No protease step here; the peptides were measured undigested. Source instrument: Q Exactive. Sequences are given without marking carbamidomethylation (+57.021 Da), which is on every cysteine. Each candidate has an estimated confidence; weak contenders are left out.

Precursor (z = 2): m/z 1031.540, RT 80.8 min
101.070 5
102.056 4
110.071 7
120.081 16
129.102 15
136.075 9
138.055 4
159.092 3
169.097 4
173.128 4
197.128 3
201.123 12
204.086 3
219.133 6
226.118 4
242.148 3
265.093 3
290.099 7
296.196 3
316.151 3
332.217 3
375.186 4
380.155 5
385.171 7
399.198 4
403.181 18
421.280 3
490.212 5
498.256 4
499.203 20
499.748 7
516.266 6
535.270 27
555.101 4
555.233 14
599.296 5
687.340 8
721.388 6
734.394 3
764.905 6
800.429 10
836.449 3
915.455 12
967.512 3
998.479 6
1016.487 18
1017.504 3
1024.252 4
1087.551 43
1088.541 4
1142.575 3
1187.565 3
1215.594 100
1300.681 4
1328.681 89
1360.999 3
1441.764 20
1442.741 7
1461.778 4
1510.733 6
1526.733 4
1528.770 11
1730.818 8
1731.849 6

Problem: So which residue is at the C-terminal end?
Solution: Leucine or isoleucine, i.e. L/I.

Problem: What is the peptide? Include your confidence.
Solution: [+42.0106]-AEHPPLLDTAQILSSDISL
Probability: 99%

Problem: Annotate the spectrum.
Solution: 1215.594 b11, 1328.681 b12, 1087.551 b10, 535.270 b10-H2O 2+, 1441.764 b13, 403.181 internal-LSSD, 915.455 b8, 201.123 y2-H2O, 800.429 b7, 687.340 b6, 290.099 internal-SSD, 499.748 b9-H2O 2+, 110.071 imm(H), 219.133 y2, 721.388 b13 2+, 516.266 y5-H2O, 764.905 b14 2+, 998.479 b9-H2O, 380.155 b3, 599.296 b11-H2O 2+, 101.070 imm(Q), 1300.681 a12, 102.056 imm(E), 421.280 internal-PPLL, 734.394 y7, 242.148 internal-QI, 316.151 internal-SDI, 332.217 y3